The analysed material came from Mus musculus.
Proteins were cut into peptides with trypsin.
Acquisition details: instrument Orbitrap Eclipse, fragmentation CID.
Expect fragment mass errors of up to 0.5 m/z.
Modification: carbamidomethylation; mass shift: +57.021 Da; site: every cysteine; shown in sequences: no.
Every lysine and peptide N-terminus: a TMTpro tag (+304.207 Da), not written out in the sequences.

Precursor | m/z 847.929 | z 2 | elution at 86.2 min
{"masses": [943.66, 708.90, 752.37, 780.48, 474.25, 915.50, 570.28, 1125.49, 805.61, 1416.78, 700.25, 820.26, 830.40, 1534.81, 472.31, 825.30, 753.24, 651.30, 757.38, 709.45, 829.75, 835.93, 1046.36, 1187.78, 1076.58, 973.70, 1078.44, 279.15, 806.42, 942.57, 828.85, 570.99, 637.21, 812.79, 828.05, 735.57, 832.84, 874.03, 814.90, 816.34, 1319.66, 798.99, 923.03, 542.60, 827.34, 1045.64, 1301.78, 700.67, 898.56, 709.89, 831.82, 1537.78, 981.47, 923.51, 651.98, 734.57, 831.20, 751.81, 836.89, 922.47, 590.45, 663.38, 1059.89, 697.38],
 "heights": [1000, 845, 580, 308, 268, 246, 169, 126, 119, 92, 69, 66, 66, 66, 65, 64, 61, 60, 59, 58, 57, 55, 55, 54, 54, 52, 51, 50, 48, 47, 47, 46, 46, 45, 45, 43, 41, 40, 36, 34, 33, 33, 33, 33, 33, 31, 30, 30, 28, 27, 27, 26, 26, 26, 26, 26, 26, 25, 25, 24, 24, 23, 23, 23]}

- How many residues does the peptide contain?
  Residues: 12.

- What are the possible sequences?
  AGHPLYPFNDPY
Est. probability: 99%

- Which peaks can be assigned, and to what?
  y2 at 279.15; y6 at 752.37; y7 at 915.50; y9 at 1125.49; y11 at 1319.66; b3 at 570.28; b5 at 780.48; b6 at 943.66; b8 at 1187.78; b10 at 1416.78; b10++ at 708.90; y5-H2O at 637.21; y6 iso1 at 753.24

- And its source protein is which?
  Aldo-keto reductase family 1 member A1 (Akr1a1, Q9JII6), residues 314 to 325.